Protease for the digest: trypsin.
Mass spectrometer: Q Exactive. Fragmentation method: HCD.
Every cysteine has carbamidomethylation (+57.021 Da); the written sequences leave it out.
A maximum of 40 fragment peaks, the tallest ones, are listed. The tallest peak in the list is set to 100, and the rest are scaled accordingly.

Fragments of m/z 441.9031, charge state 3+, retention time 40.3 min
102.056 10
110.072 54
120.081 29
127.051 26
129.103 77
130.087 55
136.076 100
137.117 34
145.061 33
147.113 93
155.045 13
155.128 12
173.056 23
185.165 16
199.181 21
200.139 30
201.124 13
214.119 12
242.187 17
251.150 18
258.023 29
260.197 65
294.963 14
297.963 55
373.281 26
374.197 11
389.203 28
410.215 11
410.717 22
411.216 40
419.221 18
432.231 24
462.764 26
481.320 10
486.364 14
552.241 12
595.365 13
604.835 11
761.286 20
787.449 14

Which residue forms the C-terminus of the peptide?
K (lysine).

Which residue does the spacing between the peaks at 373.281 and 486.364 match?
Delta = 113.083; match: leucine or isoleucine (L/I) (residue mass 113.084).

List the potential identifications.
DGNLHEGDIILK (confidence 99%)

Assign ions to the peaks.
147.113 → y1
260.197 → y2
373.281 → y3
486.364 → y4
787.449 → y7
462.764 → y8^2
604.835 → y11^2
173.056 → b2
129.103 → y1-H2O
130.087 → y1-NH3
242.187 → y2-H2O
155.045 → b2-H2O
145.061 → a2
102.056 → Imm-E
110.072 → Imm-H

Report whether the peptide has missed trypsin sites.
None.